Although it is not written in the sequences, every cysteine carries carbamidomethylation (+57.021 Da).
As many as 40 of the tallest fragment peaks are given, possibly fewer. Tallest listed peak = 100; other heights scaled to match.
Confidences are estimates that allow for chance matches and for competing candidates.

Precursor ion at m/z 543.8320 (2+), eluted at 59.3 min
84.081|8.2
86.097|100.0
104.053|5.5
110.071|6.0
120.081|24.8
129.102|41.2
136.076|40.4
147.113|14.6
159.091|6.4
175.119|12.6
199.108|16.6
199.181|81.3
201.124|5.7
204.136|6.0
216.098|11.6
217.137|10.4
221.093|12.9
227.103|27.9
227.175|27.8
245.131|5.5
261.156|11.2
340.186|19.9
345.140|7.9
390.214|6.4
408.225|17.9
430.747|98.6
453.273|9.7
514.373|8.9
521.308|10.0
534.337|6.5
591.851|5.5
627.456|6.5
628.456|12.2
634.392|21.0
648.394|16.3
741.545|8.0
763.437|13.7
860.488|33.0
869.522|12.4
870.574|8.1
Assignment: LLPELIFNK
Confidence in the match: confident, 99%
Modified residues: none | Chemical formula: C53H87N11O13 | Precursor mass error: +0.9 ppm | Share of listed intensity explained: 73% | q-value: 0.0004 | Protein: Uncharacterized protein (PSYICH_LOCUS14950, A0A9P0GH31) | Organism: Psylliodes chrysocephalus | Neutral mass: 1085.649 Da | Residues whose order the peaks leave open: none
Ion assignments: 86.097 Imm-L/I | 430.747 y7 2+ | 199.181 a2 | 129.102 y1-H2O | 860.488 y7 | 227.103 internal PE | 227.175 b2 | 120.081 Imm-F | 634.392 y5 | 340.186 internal LPE | 408.225 y3 | 199.108 internal PE-CO | 147.113 y1 | 763.437 y6 | 261.156 y2 | 521.308 y4 | 453.273 b4 | 84.081 Imm-K-NH3 | 390.214 y3-H2O

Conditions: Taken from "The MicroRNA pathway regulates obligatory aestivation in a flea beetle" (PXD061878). The sample material stems from Psylliodes chrysocephalus. The peptides result from digestion with trypsin. Measured on Q Exactive (HCD).